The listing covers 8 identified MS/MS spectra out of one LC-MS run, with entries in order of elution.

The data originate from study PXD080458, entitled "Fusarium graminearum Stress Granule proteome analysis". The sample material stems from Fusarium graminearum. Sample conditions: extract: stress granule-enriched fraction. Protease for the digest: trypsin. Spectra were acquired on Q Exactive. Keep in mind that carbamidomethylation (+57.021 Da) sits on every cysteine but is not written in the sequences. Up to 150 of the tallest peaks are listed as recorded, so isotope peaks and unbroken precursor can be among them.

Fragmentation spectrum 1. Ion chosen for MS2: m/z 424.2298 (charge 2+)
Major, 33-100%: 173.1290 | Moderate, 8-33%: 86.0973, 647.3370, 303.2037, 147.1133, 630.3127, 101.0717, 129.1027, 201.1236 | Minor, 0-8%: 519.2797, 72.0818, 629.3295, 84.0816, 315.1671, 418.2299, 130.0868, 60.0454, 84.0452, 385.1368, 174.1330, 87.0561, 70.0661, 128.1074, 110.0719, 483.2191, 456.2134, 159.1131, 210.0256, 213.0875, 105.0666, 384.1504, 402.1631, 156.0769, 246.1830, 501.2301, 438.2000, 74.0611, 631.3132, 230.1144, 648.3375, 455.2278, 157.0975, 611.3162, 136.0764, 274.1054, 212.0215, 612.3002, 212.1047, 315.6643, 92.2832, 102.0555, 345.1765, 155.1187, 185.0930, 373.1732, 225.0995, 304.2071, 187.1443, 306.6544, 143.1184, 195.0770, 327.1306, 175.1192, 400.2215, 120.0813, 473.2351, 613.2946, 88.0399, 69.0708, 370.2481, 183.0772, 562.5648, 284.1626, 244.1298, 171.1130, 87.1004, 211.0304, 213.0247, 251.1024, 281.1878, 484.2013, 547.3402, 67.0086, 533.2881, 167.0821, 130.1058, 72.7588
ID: SIQTDGVK (confident, 99%)
Backbone bonds with an ion: 6 of 7
Annotation: 60.0454 a1, 72.0818 immonium V, 74.0611 immonium T, 84.0452 immonium Q-17, 84.0816 immonium K-17, 86.0973 immonium L/I, 87.1004 immonium L/I iso1, 88.0399 immonium D, 101.0717 immonium Q, 129.1027 y1-18, 130.0868 y1-17, 130.1058 y1-18 iso1, 147.1133 y1, 157.0975 int GV, 173.1290 a2, 174.1330 a2 iso1, 201.1236 b2, 212.1047 int QT-18, 230.1144 int QT, 246.1830 y2, 274.1054 int TDG, 303.2037 y3, 304.2071 y3 iso1, 315.1671 y6-18(2+), 373.1732 int TDGV, 400.2215 y4-18, 402.1631 int QTDG, 418.2299 y4, 519.2797 y5, 629.3295 y6-18, 630.3127 y6-17, 631.3132 y6-17 iso1, 647.3370 y6, 648.3375 y6 iso1

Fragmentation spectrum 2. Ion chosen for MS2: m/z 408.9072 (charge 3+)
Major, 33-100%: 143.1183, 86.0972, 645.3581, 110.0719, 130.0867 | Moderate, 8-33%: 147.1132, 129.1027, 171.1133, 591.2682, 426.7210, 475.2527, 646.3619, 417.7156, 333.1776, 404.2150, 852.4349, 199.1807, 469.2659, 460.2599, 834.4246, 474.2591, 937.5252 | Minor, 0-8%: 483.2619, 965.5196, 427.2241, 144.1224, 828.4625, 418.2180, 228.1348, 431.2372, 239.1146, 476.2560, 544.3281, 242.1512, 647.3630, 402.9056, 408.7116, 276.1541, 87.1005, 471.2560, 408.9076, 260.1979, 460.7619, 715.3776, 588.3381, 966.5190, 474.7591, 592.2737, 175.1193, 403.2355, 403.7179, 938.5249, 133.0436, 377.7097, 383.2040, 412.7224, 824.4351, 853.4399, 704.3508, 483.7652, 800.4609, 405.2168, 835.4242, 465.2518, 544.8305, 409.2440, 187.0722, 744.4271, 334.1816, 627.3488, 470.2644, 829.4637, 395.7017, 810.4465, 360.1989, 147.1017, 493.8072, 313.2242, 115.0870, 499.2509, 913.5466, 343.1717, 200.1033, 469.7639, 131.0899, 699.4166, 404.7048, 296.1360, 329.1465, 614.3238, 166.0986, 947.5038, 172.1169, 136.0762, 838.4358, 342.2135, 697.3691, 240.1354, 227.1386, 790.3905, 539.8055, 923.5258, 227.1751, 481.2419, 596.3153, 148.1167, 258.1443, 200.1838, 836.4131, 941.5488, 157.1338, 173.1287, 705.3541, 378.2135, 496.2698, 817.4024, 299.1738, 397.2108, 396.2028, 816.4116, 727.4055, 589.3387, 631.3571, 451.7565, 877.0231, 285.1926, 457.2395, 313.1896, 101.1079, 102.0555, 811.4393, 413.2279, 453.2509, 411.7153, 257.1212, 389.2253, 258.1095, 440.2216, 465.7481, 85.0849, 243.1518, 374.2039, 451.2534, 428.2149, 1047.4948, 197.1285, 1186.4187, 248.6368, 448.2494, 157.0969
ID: HTTRPATSLIK (confident, 99%)
Backbone bonds with an ion: 7 of 10
Annotation: 86.0972 immonium L/I, 87.1005 immonium L/I iso1, 101.1079 immonium K, 110.0719 immonium H, 129.1027 y1-18, 130.0867 y1-17, 131.0899 y1-17 iso1, 147.1132 y1, 148.1167 y1 iso1, 199.1807 int LI-28, 200.1838 int LI-28 iso1, 227.1751 int LI, 239.1146 b2, 248.6368 b4(2+), 260.1979 y2, 374.2039 b7-18(2+), 383.2040 b7(2+), 402.9056 precursor-18(3+), 408.9076 precursor(3+), 409.2440 precursor(3+) iso1, 417.7156 b8-18(2+), 418.2180 b8-18(2+) iso1, 426.7210 b8(2+), 427.2241 b8(2+) iso1, 470.2644 int PATSL, 474.2591 b9-18(2+), 474.7591 b9-18(2+) iso1, 483.2619 b9(2+), 483.7652 b9(2+) iso1, 493.8072 y9(2+), 539.8055 b10(2+), 544.3281 y10(2+), 544.8305 y10(2+) iso1, 824.4351 a8, 834.4246 b8-18, 835.4242 b8-18 iso1, 852.4349 b8, 853.4399 b8 iso1, 937.5252 a9, 938.5249 a9 iso1, 947.5038 b9-18, 965.5196 b9, 966.5190 b9 iso1
Likely interfering peptide: AVGIAAGEK, 2+, precursor 408.23. Ions: 171.1133 b2, 228.1348 b3, 276.1541 y2, 333.1776 y3, 404.2150 y4, 475.2527 y5, 588.3381 y6, 645.3581 y7, 744.4271 y8

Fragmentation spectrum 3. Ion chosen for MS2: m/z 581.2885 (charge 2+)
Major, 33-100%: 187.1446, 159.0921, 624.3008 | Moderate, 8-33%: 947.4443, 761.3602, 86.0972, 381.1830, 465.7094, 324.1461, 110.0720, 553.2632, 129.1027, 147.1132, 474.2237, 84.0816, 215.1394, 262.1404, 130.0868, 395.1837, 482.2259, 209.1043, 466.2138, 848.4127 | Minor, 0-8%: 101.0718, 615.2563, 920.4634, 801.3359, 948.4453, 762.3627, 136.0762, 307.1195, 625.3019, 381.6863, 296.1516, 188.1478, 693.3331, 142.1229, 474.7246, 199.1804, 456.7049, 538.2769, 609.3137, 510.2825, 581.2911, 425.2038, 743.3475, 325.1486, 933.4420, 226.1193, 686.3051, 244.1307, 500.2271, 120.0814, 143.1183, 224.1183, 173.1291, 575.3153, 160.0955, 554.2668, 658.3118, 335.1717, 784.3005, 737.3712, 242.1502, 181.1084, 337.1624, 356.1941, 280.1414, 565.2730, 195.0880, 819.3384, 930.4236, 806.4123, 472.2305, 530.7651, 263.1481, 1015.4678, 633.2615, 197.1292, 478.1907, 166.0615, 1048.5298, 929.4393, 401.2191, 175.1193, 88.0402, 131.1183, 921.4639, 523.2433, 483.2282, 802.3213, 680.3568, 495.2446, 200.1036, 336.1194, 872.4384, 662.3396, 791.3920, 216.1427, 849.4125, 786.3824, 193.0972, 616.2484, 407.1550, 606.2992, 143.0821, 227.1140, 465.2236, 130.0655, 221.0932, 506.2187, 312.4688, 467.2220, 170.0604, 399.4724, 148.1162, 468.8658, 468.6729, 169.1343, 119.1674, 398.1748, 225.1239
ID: TIWHAAGYDK (confident, 99%)
Backbone bonds with an ion: 9 of 9
Annotation: 84.0816 immonium K-17, 86.0972 immonium L/I, 88.0402 immonium D, 110.0720 immonium H, 129.1027 y1-18, 130.0868 y1-17, 136.0762 immonium Y, 143.0821 int AA, 147.1132 y1, 148.1162 y1 iso1, 159.0921 immonium W, 160.0955 immonium W iso1, 181.1084 int HA-28, 187.1446 a2, 188.1478 a2 iso1, 193.0972 int GY-28, 197.1292 b2-18, 200.1036 int AAG, 209.1043 int HA, 215.1394 b2, 216.1427 b2 iso1, 221.0932 int GY, 244.1307 y2-18, 262.1404 y2, 280.1414 int HAA, 296.1516 int WH-28, 324.1461 int WH, 325.1486 int WH iso1, 336.1194 int GYD, 337.1624 int HAAG, 381.1830 y7(2+), 381.6863 y7(2+) iso1, 395.1837 int WHA, 401.2191 b3, 407.1550 int AGYD, 425.2038 y3, 465.7094 y8-17(2+), 466.2138 y8-17(2+) iso1, 474.2237 y8(2+), 474.7246 y8(2+) iso1, 482.2259 y4, 483.2282 y4 iso1, 510.2825 a4, 530.7651 y9(2+), 538.2769 b4, 553.2632 y5, 554.2668 y5 iso1, 581.2911 precursor(2+), 609.3137 b5, 624.3008 y6, 625.3019 y6 iso1, 662.3396 b6-18, 680.3568 b6, 737.3712 b7, 743.3475 y7-18, 761.3602 y7, 762.3627 y7 iso1, 947.4443 y8, 948.4453 y8 iso1, 1015.4678 b9
Likely interfering peptide: ITVGTDAEVTR, 2+, precursor 581.31. Ions: 175.1193 y1, 575.3153 y5, 791.3920 y7, 848.4127 y8, 1048.5298 y10

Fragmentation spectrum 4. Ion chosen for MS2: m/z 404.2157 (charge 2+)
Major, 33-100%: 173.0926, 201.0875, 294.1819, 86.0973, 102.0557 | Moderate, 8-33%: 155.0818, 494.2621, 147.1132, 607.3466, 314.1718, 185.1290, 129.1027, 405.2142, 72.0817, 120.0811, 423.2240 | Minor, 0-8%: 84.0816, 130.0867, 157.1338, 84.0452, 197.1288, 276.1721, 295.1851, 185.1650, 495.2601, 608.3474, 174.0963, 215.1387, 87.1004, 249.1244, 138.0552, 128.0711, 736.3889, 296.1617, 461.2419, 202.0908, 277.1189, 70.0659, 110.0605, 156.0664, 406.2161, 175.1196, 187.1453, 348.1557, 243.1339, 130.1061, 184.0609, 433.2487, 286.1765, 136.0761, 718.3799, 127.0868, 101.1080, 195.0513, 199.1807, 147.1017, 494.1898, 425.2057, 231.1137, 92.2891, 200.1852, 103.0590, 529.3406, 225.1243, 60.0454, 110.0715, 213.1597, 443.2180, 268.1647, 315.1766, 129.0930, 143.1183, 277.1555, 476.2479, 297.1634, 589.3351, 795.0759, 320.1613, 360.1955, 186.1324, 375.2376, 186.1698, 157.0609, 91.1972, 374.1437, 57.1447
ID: AELAEFK (confident, 99%)
Backbone bonds with an ion: 6 of 6
Annotation: 84.0452 immonium E-18, 84.0816 immonium K-17, 86.0973 immonium L/I, 87.1004 immonium L/I iso1, 101.1080 immonium K, 102.0557 immonium E, 103.0590 immonium E iso1, 120.0811 immonium F, 129.1027 y1-18, 130.0867 y1-17, 130.1061 y1-18 iso1, 147.1132 y1, 157.1338 int LA-28, 173.0926 a2, 174.0963 a2 iso1, 185.1290 int LA, 186.1324 int LA iso1, 201.0875 b2, 202.0908 b2 iso1, 215.1387 int EL-28, 225.1243 int EL-18, 243.1339 int EL, 249.1244 int EF-28, 276.1721 y2-18, 277.1189 int EF, 277.1555 y2-17, 286.1765 a3, 294.1819 y2, 295.1851 y2 iso1, 296.1617 b3-18, 297.1634 b3-18 iso1, 314.1718 b3, 315.1766 b3 iso1, 348.1557 int AEF, 405.2142 y3-18, 406.2161 y3-18 iso1, 423.2240 y3, 443.2180 int ELAE, 461.2419 int LAEF, 476.2479 y4-18, 494.2621 y4, 589.3351 y5-18, 607.3466 y5, 608.3474 y5 iso1, 718.3799 y6-18, 736.3889 y6

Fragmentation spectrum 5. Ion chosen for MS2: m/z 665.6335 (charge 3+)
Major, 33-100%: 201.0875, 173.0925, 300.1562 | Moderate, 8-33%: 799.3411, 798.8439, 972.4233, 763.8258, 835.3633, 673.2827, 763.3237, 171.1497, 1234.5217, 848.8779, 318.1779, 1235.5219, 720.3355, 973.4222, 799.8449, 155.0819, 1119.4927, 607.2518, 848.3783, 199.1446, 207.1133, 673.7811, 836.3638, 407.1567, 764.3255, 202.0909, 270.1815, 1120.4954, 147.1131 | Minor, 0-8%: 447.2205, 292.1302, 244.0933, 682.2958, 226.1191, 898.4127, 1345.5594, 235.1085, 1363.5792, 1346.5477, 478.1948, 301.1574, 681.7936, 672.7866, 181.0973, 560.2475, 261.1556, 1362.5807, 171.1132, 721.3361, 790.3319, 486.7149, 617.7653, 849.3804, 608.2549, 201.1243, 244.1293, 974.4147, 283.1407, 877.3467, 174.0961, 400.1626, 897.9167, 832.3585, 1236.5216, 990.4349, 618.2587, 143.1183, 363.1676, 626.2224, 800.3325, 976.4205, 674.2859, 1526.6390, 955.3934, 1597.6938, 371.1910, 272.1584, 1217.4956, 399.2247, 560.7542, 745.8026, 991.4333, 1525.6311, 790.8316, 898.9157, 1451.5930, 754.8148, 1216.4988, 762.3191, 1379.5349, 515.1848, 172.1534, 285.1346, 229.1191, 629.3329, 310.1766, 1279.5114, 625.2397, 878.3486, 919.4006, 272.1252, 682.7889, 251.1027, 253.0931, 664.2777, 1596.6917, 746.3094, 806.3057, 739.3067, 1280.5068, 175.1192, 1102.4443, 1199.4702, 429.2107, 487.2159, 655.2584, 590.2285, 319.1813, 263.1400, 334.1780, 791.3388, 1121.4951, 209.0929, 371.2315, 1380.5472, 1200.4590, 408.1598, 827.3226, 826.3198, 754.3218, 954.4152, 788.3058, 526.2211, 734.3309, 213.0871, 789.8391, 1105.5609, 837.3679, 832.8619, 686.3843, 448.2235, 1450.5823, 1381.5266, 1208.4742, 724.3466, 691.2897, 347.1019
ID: AEVVAYQDFHDLCEGNK (confident, 99%)
Backbone bonds with an ion: 15 of 16
Annotation: 143.1183 int VA-28, 147.1131 y1, 171.1132 int VA, 171.1497 int VV-28, 172.1534 int VV-28 iso1, 173.0925 a2, 174.0961 a2 iso1, 199.1446 int VV, 201.0875 b2, 201.1243 int EV-28, 202.0909 b2 iso1, 207.1133 int AY-28, 229.1191 int EV, 235.1085 int AY, 244.0933 int QD, 244.1293 y2-17, 253.0931 int HD, 261.1556 y2, 270.1815 int VVA, 272.1584 a3, 285.1346 int FH, 292.1302 int YQ, 300.1562 b3, 301.1574 b3 iso1, 318.1779 y3, 319.1813 y3 iso1, 334.1780 int VAY, 347.1019 int CEG, 363.1676 int AYQ, 371.2315 a4, 399.2247 b4, 400.1626 int DFH, 407.1567 int YQD, 408.1598 int YQD iso1, 429.2107 y4-18, 447.2205 y4, 448.2235 y4 iso1, 478.1948 int AYQD, 486.7149 y8(2+), 487.2159 y8(2+) iso1, 560.2475 y9(2+), 560.7542 y9(2+) iso1, 590.2285 y5-17, 607.2518 y5, 608.2549 y5 iso1, 617.7653 y10(2+), 672.7866 y11-18(2+), 673.2827 y11-17(2+), 673.7811 y11-17(2+) iso1, 674.2859 y11-17(2+) iso2, 681.7936 y11(2+), 682.2958 y11(2+) iso1, 720.3355 y6, 721.3361 y6 iso1, 754.3218 y12-18(2+), 754.8148 y12-17(2+), 763.3237 y12(2+), 763.8258 y12(2+) iso1, 764.3255 y12(2+) iso2, 789.8391 y13-18(2+), 790.3319 y13-17(2+), 790.8316 y13-17(2+) iso1, 791.3388 y13-17(2+) iso2, 798.8439 y13(2+), 799.3411 y13(2+) iso1, 799.8449 y13(2+) iso2, 835.3633 y7, 836.3638 y7 iso1, 837.3679 y7 iso2, 848.3783 y14(2+), 848.8779 y14(2+) iso1, 849.3804 y14(2+) iso2, 897.9167 y15(2+), 898.4127 y15(2+) iso1, 898.9157 y15(2+) iso2, 954.4152 y8-18, 955.3934 y8-17, 972.4233 y8, 973.4222 y8 iso1, 1119.4927 y9, 1120.4954 y9 iso1, 1121.4951 y9 iso2, 1216.4988 y10-18, 1217.4956 y10-17, 1234.5217 y10, 1235.5219 y10 iso1, 1236.5216 y10 iso2, 1345.5594 y11-17, 1362.5807 y11, 1363.5792 y11 iso1, 1525.6311 y12, 1526.6390 y12 iso1, 1596.6917 y13, 1597.6938 y13 iso1

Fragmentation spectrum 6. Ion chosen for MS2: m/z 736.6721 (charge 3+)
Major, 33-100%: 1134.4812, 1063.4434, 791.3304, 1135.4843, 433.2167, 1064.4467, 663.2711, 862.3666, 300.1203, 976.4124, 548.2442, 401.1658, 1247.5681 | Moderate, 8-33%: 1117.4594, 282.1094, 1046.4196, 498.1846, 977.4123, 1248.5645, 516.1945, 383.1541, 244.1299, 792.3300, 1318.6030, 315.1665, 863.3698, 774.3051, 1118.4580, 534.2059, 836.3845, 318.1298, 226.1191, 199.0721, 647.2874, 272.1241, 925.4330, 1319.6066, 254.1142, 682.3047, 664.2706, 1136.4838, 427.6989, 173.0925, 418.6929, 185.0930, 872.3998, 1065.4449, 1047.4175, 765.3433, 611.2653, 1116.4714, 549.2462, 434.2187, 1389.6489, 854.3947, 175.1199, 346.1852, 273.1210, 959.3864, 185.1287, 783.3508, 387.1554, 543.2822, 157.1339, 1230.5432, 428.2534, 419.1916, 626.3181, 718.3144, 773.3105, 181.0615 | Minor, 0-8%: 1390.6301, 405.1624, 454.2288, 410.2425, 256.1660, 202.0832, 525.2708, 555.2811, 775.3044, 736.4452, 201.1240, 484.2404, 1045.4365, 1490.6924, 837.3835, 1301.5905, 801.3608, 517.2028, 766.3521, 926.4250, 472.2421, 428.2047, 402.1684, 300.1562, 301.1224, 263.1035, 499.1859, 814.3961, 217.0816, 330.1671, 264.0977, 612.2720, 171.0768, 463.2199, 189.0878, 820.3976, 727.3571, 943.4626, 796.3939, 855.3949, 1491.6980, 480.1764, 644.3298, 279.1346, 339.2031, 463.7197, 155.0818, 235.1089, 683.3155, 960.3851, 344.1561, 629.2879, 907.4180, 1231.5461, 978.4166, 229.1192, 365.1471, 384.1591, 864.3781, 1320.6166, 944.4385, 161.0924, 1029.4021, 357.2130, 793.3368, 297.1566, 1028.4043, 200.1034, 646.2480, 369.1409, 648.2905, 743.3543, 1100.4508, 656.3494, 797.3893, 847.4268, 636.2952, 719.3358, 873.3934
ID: [+42.0106]-SSTTDLATAAIASNAQDDSGNR (confident, 99%)
Backbone bonds with an ion: 18 of 21
Annotation: 155.0818 int AT-18, 157.1339 int LA-28, 173.0925 int AT, 175.1199 y1, 185.1287 int LA, 189.0878 a2, 199.0721 b2-18, 200.1034 int AQ, 201.1240 int DL-28, 202.0832 int SN, 217.0816 b2, 226.1191 int ATA-18, 229.1192 int DL, 244.1299 int ATA, 256.1660 int AAI, 273.1210 int ASN, 300.1203 b3-18, 300.1562 int DLA, 301.1224 b3-18 iso1, 315.1665 int ATAA, 318.1298 b3, 330.1671 int TDL, 344.1561 int ASNA, 346.1852 y3, 357.2130 int LATA, 401.1658 b4-18, 402.1684 b4-18 iso1, 405.1624 int STTD, 433.2167 y4, 434.2187 y4 iso1, 516.1945 b5-18, 517.2028 b5-18 iso1, 534.2059 b5, 548.2442 y5, 549.2462 y5 iso1, 646.2480 y6-17, 647.2874 b6, 648.2905 b6 iso1, 663.2711 y6, 664.2706 y6 iso1, 774.3051 y7-17, 775.3044 y7-17 iso1, 791.3304 y7, 792.3300 y7 iso1, 793.3368 y7 iso2, 801.3608 b8-18, 862.3666 y8, 863.3698 y8 iso1, 864.3781 y8 iso2, 872.3998 b9-18, 959.3864 y9-17, 960.3851 y9-17 iso1, 976.4124 y9, 977.4123 y9 iso1, 978.4166 y9 iso2, 1045.4365 y10-18, 1046.4196 y10-17, 1047.4175 y10-17 iso1, 1063.4434 y10, 1064.4467 y10 iso1, 1065.4449 y10 iso2, 1116.4714 y11-18, 1117.4594 y11-17, 1118.4580 y11-17 iso1, 1134.4812 y11, 1135.4843 y11 iso1, 1136.4838 y11 iso2, 1230.5432 y12-17, 1231.5461 y12-17 iso1, 1247.5681 y12, 1248.5645 y12 iso1, 1318.6030 y13, 1319.6066 y13 iso1, 1320.6166 y13 iso2, 1389.6489 y14, 1490.6924 y15, 1491.6980 y15 iso1

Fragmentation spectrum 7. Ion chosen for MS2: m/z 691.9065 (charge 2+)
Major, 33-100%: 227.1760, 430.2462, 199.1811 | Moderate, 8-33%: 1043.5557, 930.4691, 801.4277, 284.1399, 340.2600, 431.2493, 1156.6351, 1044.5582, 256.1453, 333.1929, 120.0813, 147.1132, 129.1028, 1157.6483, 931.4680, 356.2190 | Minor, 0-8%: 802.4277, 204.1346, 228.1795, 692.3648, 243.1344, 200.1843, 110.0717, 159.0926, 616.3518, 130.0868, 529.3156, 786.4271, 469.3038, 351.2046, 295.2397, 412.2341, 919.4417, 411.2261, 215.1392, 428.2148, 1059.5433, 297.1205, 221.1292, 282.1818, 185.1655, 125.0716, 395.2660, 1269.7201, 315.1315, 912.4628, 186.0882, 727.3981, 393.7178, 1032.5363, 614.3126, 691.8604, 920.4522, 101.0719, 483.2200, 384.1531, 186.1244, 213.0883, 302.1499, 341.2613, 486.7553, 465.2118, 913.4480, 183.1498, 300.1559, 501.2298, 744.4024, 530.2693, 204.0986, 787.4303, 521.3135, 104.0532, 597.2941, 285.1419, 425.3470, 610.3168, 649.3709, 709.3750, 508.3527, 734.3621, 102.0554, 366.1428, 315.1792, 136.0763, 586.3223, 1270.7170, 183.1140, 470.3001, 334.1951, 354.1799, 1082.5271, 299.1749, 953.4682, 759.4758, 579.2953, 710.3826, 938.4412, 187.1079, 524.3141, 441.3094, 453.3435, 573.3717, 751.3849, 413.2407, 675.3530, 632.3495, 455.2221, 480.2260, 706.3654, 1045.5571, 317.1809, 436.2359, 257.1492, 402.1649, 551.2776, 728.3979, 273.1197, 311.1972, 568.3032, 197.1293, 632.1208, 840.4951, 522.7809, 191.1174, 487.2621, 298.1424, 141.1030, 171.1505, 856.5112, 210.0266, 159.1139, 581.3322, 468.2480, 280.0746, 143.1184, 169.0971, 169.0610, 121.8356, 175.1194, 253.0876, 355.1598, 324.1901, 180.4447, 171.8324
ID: ILILEGQSVPWK (confident, 99%)
Backbone bonds with an ion: 11 of 11
Annotation: 101.0719 immonium Q, 102.0554 immonium E, 129.1028 y1-18, 130.0868 y1-17, 147.1132 y1, 159.0926 immonium W, 159.1139 int SV-28, 169.0971 int SV-18, 186.0882 int GQ, 187.1079 int SV, 197.1293 int VP, 199.1811 a2, 200.1843 a2 iso1, 215.1392 int LE-28, 227.1760 b2, 228.1795 b2 iso1, 243.1344 int LE, 256.1453 int PW-28, 257.1492 int PW-28 iso1, 273.1197 int GQS, 284.1399 int PW, 285.1419 int PW iso1, 297.1205 int EGQ-18, 300.1559 int LEG, 315.1315 int EGQ, 333.1929 y2, 334.1951 y2 iso1, 340.2600 b3, 341.2613 b3 iso1, 356.2190 int ILE, 402.1649 int EGQS, 412.2341 y3-18, 413.2407 int ILEG, 425.3470 a4, 428.2148 int LEGQ, 430.2462 y3, 431.2493 y3 iso1, 453.3435 b4, 469.3038 int LILE, 529.3156 y4, 616.3518 y5, 744.4024 y6, 801.4277 y7, 802.4277 y7 iso1, 912.4628 y8-18, 913.4480 y8-17, 930.4691 y8, 931.4680 y8 iso1, 1043.5557 y9, 1044.5582 y9 iso1, 1045.5571 y9 iso2, 1156.6351 y10, 1157.6483 y10 iso1, 1269.7201 y11, 1270.7170 y11 iso1

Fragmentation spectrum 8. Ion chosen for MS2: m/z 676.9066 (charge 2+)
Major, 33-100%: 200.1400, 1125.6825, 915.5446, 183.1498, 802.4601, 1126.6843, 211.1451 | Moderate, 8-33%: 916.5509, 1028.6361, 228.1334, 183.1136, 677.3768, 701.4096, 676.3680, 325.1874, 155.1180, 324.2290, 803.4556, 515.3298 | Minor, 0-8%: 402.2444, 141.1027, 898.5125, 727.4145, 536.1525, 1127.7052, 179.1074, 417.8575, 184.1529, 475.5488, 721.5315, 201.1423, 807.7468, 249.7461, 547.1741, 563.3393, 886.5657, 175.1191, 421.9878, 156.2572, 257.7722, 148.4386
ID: NLPIITWLLNR (confident, 99%)
Backbone bonds with an ion: 8 of 10
Annotation: 175.1191 y1, 183.1498 int LP-28, 184.1529 int LP-28 iso1, 200.1400 a2, 201.1423 a2 iso1, 211.1451 int LP, 228.1334 b2, 324.2290 int LPI, 325.1874 b3, 402.2444 y3, 515.3298 y4, 563.3393 y9(2+), 701.4096 y5, 802.4601 y6, 898.5125 y7-17, 915.5446 y7, 916.5509 y7 iso1, 1028.6361 y8, 1125.6825 y9, 1126.6843 y9 iso1